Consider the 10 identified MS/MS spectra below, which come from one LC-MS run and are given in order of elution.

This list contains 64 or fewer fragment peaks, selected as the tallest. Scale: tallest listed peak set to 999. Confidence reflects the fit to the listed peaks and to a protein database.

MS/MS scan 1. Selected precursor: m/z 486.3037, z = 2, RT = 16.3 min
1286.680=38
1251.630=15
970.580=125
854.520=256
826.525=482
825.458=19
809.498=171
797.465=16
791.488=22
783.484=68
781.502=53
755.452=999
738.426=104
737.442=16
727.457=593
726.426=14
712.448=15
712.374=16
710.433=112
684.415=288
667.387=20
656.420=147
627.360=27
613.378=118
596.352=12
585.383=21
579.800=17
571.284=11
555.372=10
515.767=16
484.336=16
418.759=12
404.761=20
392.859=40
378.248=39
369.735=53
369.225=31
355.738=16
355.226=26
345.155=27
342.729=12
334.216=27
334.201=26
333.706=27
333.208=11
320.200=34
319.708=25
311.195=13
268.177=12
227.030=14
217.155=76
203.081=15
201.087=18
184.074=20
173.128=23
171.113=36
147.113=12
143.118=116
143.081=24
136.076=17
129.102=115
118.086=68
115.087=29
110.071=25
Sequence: KRKAEAAVV
Estimated confidence: almost certain
Runners-up: -
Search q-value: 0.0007; Protein match: Selenoprotein H (SELENOH, Q8IZQ5); Species: Homo sapiens; Order not shown by the fragments: K1-A4
Labelled peaks:
115.09 int. AA-CO
118.09 y1
143.08 int. AA
143.12 int. AV-CO
171.11 int. AV
201.09 int. AE
217.16 y2
268.18 b2-NH3
333.71 b6-H2O^2+
334.20 b6-NH3^2+
369.23 b7-H2O^2+
418.76 b8-H2O^2+
484.34 b4
585.38 a5
596.35 b5-NH3
613.38 b5
656.42 a6
667.39 b6-NH3
684.42 b6
727.46 a7
737.44 b7-H2O
738.43 b7-NH3
755.45 b7
826.53 a8
854.52 b8

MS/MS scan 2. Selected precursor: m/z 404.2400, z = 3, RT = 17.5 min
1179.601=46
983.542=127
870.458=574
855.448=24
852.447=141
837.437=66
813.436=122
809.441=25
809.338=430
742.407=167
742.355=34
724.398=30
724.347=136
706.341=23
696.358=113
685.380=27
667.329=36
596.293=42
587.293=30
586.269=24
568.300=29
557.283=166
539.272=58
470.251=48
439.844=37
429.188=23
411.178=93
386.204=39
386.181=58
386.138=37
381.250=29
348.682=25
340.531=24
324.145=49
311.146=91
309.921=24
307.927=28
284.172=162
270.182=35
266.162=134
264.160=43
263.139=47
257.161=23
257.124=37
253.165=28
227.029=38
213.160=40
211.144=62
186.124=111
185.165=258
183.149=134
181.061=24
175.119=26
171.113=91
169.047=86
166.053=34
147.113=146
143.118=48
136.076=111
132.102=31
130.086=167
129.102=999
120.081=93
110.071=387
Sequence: KVIGAGKSWHK
Estimated confidence: almost certain
Runners-up: -
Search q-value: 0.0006; Protein match: Cysteine and glycine-rich protein 1 (CSRP1, P21291); Species: Homo sapiens; Order not shown by the fragments: K1-V2, A5-G6
Labelled peaks:
110.07 imm H
129.10 y1-H2O
130.09 y1-NH3
147.11 y1
211.14 b2-NH3
257.16 int. AGK
266.16 y2-H2O
270.18 int. VIG
284.17 y2
381.25 b4-NH3
411.18 int. SWH
470.25 y3
539.27 y4-H2O
557.28 y4
685.38 y5
813.44 y7
852.45 y8-H2O
870.46 y8
983.54 y9

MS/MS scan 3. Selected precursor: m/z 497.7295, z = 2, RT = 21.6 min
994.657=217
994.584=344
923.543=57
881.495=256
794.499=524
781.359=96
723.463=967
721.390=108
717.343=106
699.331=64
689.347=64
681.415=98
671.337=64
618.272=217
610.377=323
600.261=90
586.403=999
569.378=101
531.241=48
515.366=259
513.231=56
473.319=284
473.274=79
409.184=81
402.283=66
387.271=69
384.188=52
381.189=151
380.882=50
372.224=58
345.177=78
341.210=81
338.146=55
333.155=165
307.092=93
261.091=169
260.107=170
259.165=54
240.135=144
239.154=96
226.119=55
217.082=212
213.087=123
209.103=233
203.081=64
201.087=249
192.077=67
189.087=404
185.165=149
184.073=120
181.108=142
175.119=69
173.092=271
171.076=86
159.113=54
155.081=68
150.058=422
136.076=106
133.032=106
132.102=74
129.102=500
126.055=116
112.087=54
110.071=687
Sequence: SEEKGSVQM
Estimated confidence: almost certain
Runners-up: -
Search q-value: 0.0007; Protein match: Eukaryotic translation initiation factor 2D (EIF2D, P41214); Species: Homo sapiens; Order not shown by the fragments: S1-E2, E3-G5
Labelled peaks:
150.06 y1
189.09 a2
217.08 b2
260.11 y2-H2O
261.09 y2-NH3
513.23 b5-H2O
531.24 b5
600.26 b6-H2O
618.27 b6
689.35 a7
699.33 b7-H2O
717.34 b7
Apparently also in the isolation window: AEAHAKVRL (2+, m/z 497.79): y1 132.10, b2 201.09, y3 387.27, b4 409.18, y4 515.37, y5 586.40, y6 723.46, y7 794.50, y8 923.54

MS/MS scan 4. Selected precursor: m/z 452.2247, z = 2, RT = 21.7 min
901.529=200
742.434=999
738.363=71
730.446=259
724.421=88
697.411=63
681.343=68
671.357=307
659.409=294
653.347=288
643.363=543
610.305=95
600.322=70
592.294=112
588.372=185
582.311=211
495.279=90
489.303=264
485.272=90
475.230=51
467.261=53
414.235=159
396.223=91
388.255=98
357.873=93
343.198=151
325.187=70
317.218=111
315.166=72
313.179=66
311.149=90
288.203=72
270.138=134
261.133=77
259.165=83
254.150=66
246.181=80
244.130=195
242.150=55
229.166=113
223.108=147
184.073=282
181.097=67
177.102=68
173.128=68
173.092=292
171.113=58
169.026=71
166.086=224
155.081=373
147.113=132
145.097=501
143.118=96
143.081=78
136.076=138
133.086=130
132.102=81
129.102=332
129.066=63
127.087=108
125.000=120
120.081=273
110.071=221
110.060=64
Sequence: SRHASAAGF
Estimated confidence: highly likely
Runners-up: -
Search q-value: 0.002; Protein match: Rho GTPase-activating protein 45 (ARHGAP45, Q92619); Species: Homo sapiens; Order not shown by the fragments: S1-S5
Labelled peaks:
110.07 imm H
120.08 imm F
166.09 y1
223.11 y2
261.13 b5-H2O^2+
270.14 b5^2+
582.31 a6
592.29 b6-H2O
610.31 b6
653.35 a7
681.34 b7
738.36 b8
Apparently also in the isolation window: ATAAVTAAVK (2+, m/z 451.77): y1 147.11, b2 173.09, b3 244.13, y2 246.18, b4 315.17, y3 317.22, y4 388.26, b5 414.24, y5 489.30, y6 588.37, y7 659.41, y8 730.45

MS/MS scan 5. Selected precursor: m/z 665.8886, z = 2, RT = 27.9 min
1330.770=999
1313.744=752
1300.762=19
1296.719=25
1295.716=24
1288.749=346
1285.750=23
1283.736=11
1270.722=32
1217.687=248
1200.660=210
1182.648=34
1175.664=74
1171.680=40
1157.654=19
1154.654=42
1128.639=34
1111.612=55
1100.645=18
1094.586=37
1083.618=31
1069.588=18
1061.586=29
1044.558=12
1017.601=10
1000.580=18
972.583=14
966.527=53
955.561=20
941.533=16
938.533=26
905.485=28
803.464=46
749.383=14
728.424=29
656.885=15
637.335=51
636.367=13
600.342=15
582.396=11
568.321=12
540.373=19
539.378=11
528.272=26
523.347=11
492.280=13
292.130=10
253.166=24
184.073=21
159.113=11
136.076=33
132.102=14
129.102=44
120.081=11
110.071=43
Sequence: IRRRPSAYQAL
Estimated confidence: almost certain
Runners-up: -
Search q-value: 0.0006; Protein match: Macrosialin (CD68, P34810); Species: Homo sapiens; Order not shown by the fragments: P5-Y8
Labelled peaks:
132.10 y1
136.08 imm Y
253.17 b2-NH3
492.28 b8-NH3^2+
582.40 b4
600.34 b10^2+
656.89 precursor-H2O^2+
749.38 y7
905.49 y8
972.58 a8
1000.58 b8
1044.56 y9-NH3
1061.59 y9
1100.65 a9
1111.61 b9-NH3
1128.64 b9
1182.65 b10-NH3
1200.66 y10-NH3
1217.69 y10
1330.77 precursor

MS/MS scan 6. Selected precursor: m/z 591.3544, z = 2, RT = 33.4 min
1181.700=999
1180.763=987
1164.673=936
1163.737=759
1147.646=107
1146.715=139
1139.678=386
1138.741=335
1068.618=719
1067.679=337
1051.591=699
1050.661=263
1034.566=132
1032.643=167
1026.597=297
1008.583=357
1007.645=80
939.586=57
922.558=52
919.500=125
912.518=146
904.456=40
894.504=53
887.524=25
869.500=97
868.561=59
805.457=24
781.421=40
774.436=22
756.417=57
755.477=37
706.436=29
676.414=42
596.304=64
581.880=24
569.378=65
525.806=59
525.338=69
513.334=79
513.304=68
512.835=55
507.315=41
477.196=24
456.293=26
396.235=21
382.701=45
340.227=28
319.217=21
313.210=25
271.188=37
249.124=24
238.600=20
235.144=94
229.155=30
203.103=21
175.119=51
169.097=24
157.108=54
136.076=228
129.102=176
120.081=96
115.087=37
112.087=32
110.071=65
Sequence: RRYHPALRL
Estimated confidence: highly likely
Runners-up: -
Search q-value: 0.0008; Protein match: Chondroitin sulfate synthase 2 (CHPF, Q8IZ52); Species: Homo sapiens; Order not shown by the fragments: P5-A6
Labelled peaks:
110.07 imm H
112.09 imm R-NH3
136.08 imm Y
313.21 b2
382.70 b6-NH3^2+
513.30 y8^2+
525.81 b8^2+
569.38 y5
596.30 b4-NH3
706.44 y6
781.42 b6
869.50 y7
894.50 b7
1181.70 precursor

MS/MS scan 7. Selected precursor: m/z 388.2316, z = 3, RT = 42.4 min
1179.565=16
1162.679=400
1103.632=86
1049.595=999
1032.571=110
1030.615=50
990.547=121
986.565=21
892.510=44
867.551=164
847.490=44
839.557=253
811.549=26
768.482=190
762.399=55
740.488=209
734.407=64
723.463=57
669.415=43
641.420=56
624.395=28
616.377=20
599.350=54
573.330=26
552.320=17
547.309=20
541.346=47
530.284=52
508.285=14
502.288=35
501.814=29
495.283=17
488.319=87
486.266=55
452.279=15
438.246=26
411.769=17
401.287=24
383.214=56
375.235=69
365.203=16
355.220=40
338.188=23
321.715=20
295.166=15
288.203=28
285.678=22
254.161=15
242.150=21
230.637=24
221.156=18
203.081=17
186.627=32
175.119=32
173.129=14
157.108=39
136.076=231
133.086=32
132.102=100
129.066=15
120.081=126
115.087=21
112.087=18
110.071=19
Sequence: RRSFQSLRL
Estimated confidence: almost certain
Runners-up: -
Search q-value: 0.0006; Protein match: Phosphatidylinositol-3,5-bisphosphate 3-phosphatase MTMR3 (MTMR3, Q13615); Species: Homo sapiens; Order not shown by the fragments: S3-F4
Labelled peaks:
112.09 imm R-NH3
120.08 imm F
132.10 y1
157.11 b2^2+
288.20 y2
338.19 b5^2+
383.21 b3-NH3
401.29 y3
438.25 b7^2+
488.32 y4
495.28 y8-NH3^2+
530.28 b4-NH3
547.31 b4
599.35 y5-NH3
616.38 y5
734.41 a6
762.40 b6
1162.68 precursor
Apparently also in the isolation window: RRKEVVVYL (3+, m/z 387.91): y2 295.17, b5 669.42, b6 768.48, b7 867.55, b8 1030.62

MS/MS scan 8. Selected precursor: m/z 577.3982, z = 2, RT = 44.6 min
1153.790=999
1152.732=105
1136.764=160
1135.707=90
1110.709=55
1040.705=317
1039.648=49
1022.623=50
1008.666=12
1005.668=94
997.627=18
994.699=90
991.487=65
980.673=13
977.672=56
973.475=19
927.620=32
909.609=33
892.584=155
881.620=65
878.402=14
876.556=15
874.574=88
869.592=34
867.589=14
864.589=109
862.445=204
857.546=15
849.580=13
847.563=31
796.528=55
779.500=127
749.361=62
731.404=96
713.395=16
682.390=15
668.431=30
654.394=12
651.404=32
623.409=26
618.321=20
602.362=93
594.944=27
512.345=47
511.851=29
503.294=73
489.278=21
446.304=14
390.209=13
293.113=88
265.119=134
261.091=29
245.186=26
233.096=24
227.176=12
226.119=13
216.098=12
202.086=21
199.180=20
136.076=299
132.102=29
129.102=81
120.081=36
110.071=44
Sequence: KRNRLKLLL
Estimated confidence: highly likely
Runners-up: -
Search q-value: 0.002; Order not shown by the fragments: K1-R2, N3-L5
Labelled peaks:
132.10 y1
227.18 y2-H2O
245.19 y2
446.30 b7-H2O^2+
511.85 b8^2+
651.40 b5-NH3
668.43 b5
779.50 b6-NH3
796.53 b6
869.59 y7
881.62 a7
892.58 b7-NH3
909.61 b7
1005.67 b8-NH3
1008.67 y8-NH3
1153.79 precursor
Apparently also in the isolation window: YEMEVSQRL (2+, m/z 577.78): b2 293.11, y4 503.29, y5 602.36, y6 731.40, y7 862.45, y8 991.49

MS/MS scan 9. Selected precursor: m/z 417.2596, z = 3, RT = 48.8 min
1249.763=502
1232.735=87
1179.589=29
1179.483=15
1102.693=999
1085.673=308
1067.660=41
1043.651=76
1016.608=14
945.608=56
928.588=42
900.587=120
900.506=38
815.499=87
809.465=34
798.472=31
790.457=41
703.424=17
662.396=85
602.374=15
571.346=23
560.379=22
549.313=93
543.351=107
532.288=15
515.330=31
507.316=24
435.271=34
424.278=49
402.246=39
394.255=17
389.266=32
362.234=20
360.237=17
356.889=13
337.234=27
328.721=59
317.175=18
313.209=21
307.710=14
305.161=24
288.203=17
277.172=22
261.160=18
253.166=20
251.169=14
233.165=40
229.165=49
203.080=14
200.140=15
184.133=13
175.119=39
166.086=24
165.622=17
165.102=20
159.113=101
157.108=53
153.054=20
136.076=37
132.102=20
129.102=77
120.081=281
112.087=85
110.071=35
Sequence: RRKFLNLRF
Estimated confidence: almost certain
Runners-up: -
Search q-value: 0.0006; Protein match: Protein AHNAK2 (AHNAK2, Q8IVF2); Species: Homo sapiens; Order not shown by the fragments: none
Labelled peaks:
112.09 imm R-NH3
120.08 imm F
157.11 b2^2+
166.09 y1
305.16 y2-NH3
313.21 b2
424.28 b3-NH3
435.27 y3
532.29 y4-NH3
549.31 y4
571.35 b4-NH3
662.40 y5
798.47 b6-NH3
809.47 y6
815.50 b6
900.59 a7
928.59 b7
1067.66 b8-NH3
1249.76 precursor

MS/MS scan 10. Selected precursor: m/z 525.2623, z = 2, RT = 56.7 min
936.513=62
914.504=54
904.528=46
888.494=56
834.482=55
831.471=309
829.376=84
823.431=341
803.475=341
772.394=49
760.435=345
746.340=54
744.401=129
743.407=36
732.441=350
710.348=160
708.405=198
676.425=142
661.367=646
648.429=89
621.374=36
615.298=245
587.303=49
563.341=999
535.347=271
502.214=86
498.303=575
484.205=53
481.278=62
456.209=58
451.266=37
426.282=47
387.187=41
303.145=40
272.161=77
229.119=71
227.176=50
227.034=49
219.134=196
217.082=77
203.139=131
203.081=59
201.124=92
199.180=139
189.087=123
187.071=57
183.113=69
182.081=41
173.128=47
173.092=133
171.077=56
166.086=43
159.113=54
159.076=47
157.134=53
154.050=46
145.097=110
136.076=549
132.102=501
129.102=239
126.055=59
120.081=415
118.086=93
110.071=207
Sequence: KEEDIMTAL
Estimated confidence: highly likely
Runners-up: -
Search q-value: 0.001; Protein match: Sterile alpha motif domain-containing protein 9 (SAMD9, Q5K651); Species: Homo sapiens; Order not shown by the fragments: K1-E3
Labelled peaks:
132.10 y1
203.14 y2
387.19 b3
484.21 b4-H2O
502.21 b4
587.30 a5
615.30 b5
746.34 b6
829.38 b7-H2O

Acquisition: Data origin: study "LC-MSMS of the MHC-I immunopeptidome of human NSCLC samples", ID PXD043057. This sample is of Homo sapiens origin. Experimental condition: material: lung tumor tissue; clinical group: non-small cell lung carcinoma; extract: MHC class I immunoprecipitation (W6/32), eluted peptides. These peptides were analyzed without prior protease digestion. MS/MS acquired on orbitrap.